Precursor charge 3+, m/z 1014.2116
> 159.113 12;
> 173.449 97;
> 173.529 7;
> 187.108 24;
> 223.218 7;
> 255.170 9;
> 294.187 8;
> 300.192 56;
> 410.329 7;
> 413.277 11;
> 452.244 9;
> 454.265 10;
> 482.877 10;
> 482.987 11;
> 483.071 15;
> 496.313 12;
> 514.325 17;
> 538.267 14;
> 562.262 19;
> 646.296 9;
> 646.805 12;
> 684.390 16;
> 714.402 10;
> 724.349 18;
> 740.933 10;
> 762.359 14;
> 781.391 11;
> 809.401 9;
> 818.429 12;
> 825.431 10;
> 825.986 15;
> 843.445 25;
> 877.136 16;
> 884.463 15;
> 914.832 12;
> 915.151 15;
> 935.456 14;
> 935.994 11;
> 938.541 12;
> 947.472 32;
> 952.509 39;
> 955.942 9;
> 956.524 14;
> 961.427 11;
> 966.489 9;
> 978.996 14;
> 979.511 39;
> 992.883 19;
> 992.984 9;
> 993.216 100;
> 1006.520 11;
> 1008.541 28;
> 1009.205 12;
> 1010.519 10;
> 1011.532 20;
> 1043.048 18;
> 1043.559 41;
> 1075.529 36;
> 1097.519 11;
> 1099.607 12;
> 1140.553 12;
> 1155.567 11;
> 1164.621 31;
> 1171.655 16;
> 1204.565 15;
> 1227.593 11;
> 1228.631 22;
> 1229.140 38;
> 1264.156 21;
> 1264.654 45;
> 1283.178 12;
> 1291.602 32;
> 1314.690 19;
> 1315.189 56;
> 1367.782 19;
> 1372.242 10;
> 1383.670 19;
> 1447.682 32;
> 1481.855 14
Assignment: SVLLTAEELKSPVILGVSEGAGKYM(ox)TGFK
Chance of being right: 0.99
Modified residues: oxidation on M25
Mass error: -2.4 ppm
Neutral mass: 3039.613 Da
Order not shown by the fragments: S1-V2, P12-V13, G20-A21, G22-K23, Y24-M25, T26-G27, F28-K29
Fragment matches:
294.19 y2 +FK
452.24 y4 +TG
762.36 y6 +YM(ox)
947.47 y8 +GK
1075.53 y10 +GA
538.27 y10++
1204.57 y11 +E
1291.60 y12 +S
646.30 y12++
1447.68 y14 +GV
724.35 y14++
979.00 y19++
1043.05 y20++ +K
1099.61 y21++ +L
1228.63 y23++ +EE
1264.16 y24++ +A
1314.69 y25++ +T
187.11 b2 +SV
300.19 b3 +L
413.28 b4 +L
514.33 b5 +T
714.40 b7 +AE
843.45 b8 +E
956.52 b9 +L
1171.66 b11 +KS
1367.78 b13 +PV
684.39 b13++
740.93 b14++ +I
825.99 b16++ +LG
1227.59 y12-CH4SO
496.31 b5-H2O
825.43 b8-H2O
159.11 a2
992.88 precursor-CH4SO+++
1008.54 precursor-NH3+++
1043.56 y20++ isotope
1229.14 y23++ isotope
1264.65 y24++ isotope
1315.19 y25++ isotope

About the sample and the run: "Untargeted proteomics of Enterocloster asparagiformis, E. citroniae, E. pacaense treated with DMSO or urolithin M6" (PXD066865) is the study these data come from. Sample details: material: cell lysate; treatment: vehicle (DMSO); time: 4 h. The proteins underwent trypsin digestion. These spectra were measured on Orbitrap Fusion.